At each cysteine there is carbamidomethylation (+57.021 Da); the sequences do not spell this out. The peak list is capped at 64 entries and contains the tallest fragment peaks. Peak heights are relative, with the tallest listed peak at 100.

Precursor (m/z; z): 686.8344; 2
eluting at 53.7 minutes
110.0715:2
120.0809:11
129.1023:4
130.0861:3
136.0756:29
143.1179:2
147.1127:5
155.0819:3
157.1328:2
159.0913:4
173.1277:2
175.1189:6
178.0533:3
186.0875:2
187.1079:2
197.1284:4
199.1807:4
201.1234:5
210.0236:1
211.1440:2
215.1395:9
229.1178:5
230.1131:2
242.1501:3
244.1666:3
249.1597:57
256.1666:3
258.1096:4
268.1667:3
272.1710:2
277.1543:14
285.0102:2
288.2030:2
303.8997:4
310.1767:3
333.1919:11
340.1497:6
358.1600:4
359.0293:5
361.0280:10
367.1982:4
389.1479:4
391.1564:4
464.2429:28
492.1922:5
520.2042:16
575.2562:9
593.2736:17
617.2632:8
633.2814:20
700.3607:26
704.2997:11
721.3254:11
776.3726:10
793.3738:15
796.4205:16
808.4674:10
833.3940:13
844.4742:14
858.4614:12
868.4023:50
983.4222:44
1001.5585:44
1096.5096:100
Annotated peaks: 147.1127 y1 +K | 333.1919 y2 +W | 593.2736 y4 +EM | 721.3254 y5 +Q | 868.4023 y6 +F | 983.4222 y7 +D | 1096.5096 y8 +L | 277.1543 b2 +YI | 129.1023 y1-H2O | 130.0861 y1-NH3 | 704.2997 y5-NH3 | 249.1597 a2 | 201.1234 int. LD-CO | 229.1178 int. LD | 230.1131 int. QE-CO | 258.1096 int. QE | 389.1479 int. QEM | 520.2042 int. DFQE | 120.0809 F immonium | 136.0756 Y immonium | 159.0913 W immonium
Best candidate: YILDFQEMWK 99%
Modifications: none
Chemical formula: C66H93N13O17S
Theoretical neutral mass: 1371.6533 Da
Precursor error: +0.7 ppm
Intensity explained: 55%
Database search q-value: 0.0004
Neutral mass: 1371.654 Da
Order not shown by the fragments: Y1-I2, E7-M8

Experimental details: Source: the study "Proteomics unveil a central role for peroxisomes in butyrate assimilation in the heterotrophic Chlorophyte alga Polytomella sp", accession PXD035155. Derived from Polytomella sp. SAG 198.80. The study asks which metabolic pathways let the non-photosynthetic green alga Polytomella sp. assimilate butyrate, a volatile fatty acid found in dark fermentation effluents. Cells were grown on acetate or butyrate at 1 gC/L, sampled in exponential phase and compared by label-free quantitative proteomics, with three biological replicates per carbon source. Experimental condition: strain: SAG 198.80; material: cells; medium: HAP medium with acetate (1 gC/L); time: exponential growth phase. Digestion enzyme: trypsin. Instrument = Q Exactive HF.